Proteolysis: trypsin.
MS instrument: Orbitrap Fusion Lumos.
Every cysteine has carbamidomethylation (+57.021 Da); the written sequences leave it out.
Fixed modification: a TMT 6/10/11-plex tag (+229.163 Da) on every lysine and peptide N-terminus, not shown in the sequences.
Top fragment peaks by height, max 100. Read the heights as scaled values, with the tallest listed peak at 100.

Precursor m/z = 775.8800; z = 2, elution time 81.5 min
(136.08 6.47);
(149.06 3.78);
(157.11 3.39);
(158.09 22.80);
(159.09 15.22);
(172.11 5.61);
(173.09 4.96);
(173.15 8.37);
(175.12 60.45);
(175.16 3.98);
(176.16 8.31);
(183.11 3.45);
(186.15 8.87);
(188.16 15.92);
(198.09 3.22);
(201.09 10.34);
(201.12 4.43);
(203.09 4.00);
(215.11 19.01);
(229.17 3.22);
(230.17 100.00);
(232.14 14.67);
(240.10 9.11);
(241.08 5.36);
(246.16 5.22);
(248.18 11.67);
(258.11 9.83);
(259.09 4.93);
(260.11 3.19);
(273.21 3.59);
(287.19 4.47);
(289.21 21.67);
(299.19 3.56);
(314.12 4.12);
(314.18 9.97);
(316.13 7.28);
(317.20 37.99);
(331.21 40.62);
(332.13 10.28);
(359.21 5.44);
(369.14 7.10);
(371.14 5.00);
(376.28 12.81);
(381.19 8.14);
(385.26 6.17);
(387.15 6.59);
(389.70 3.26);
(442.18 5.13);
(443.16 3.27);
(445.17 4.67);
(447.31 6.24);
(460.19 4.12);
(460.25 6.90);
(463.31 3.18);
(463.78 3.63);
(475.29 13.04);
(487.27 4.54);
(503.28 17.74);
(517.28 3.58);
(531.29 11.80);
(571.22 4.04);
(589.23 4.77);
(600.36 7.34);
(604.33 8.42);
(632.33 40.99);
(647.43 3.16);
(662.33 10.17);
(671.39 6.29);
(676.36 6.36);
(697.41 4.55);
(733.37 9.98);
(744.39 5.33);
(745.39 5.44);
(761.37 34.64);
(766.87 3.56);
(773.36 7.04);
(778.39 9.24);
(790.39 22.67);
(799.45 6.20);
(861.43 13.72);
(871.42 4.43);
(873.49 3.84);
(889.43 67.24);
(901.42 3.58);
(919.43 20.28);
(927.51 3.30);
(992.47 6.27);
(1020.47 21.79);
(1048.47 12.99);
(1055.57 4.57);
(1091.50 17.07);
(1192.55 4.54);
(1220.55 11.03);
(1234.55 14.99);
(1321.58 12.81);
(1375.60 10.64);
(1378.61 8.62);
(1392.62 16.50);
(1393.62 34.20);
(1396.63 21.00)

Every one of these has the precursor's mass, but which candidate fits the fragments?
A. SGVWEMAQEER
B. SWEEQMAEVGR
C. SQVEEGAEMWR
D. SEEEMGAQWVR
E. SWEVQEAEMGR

B, sequence SWEEQMAEVGR.

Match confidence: near certain
Assignments: 157.11 = y1-H2O, 158.09 = y1-NH3, 159.09 = W immonium, 173.09 = internal AE-CO, 175.12 = y1, 201.09 = internal AE, 203.09 = internal MA, 215.11 = y2-NH3, 230.17 = tag ion, 232.14 = y2, 240.10 = internal EQ-H2O, 241.08 = internal EE-H2O, 258.11 = internal EQ, 259.09 = internal EE, 260.11 = internal QM, 289.21 = a1, 314.12 = internal MAE-H2O, 314.18 = y3-NH3, 316.13 = internal WE, 317.20 = b1, 331.21 = y3, 332.13 = internal MAE, 369.14 = internal EEQ-H2O, 387.15 = internal EEQ, 445.17 = internal WEE, 460.19 = internal EQMA, 460.25 = y4, 475.29 = a2, 503.28 = b2, 531.29 = y5, 604.33 = a3, 632.33 = b3, 662.33 = y6, 733.37 = a4, 761.37 = b4, 766.87 = precursor-H2O++, 773.36 = y7-NH3, 790.39 = y7, 861.43 = a5, 871.42 = b5-H2O, 889.43 = b5, 901.42 = y8-H2O, 919.43 = y8, 992.47 = a6, 1020.47 = b6, 1048.47 = y9, 1091.50 = b7, 1192.55 = a8, 1220.55 = b8, 1234.55 = y10